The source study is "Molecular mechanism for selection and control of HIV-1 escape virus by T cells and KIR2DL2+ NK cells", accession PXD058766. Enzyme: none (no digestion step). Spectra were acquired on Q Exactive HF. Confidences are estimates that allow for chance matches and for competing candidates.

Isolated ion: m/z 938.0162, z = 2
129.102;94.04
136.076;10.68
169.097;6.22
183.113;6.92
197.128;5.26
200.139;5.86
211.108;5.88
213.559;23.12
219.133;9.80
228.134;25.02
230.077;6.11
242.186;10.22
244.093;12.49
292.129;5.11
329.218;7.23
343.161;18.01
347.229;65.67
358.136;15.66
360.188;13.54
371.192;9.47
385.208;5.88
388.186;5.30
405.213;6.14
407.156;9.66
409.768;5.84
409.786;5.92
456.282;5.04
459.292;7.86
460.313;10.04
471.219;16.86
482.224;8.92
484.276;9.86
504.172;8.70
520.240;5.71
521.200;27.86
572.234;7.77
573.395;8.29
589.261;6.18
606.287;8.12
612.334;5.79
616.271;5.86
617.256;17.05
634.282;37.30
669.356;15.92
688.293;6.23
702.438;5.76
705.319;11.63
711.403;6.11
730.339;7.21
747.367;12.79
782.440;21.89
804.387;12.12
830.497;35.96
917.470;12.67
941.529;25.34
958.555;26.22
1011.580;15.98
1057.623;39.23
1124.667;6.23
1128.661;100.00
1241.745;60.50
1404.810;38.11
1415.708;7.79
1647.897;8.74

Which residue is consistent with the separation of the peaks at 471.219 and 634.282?
The two peaks differ by 163.063; this matches tyrosine (Y), residue mass 163.063.

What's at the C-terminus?
Valine [V].

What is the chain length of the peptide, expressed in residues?
The peptide has 17 residues.

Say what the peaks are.
y2 (219.133) | y3 (347.229) | y4 (460.313) | y5 (573.395) | y6 (702.438) | y8 (830.497) | y9 (958.555) | y10 (1057.623) | y11 (1128.661) | y12 (1241.745) | y13 (1404.810) | y15 (1647.897) | b2 (228.134) | b3 (343.161) | b4 (471.219) | b5 (634.282) | b6 (747.367) | b8 (917.470) | b13 (1415.708) | y3-H2O (329.218) | y9-NH3 (941.529) | b2-NH3 (211.108) | b5-H2O (616.271) | b5-NH3 (617.256) | b6-NH3 (730.339) | a2 (200.139) | a5 (606.287) | int ND (230.077) | int IK (242.186) | int DQ (244.093) | int QY (292.129) | int NDQ (358.136) | int GAEL (371.192) | int QYI (405.213) | int DQY (407.156) | int DQYI (520.240) | int NDQY (521.200) | Imm-Y (136.076)

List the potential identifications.
#1 INDQYIAVQGAELIKTV [99%]

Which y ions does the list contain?
y2, y3, y4, y5, y6, y8, y9, y10, y11, y12, y13 and y15.

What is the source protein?
Transmembrane protein 168 (TMEM168, Q9H0V1, Homo sapiens), residues 559 to 575.

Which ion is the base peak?
That's y11 at m/z 1128.661, in other words the last 11 residues (AVQGAELIKTV), charge 1+.

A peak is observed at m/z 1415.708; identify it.
m/z 1415.708 = b13; the first 13 residues (INDQYIAVQGAEL), charge 1+.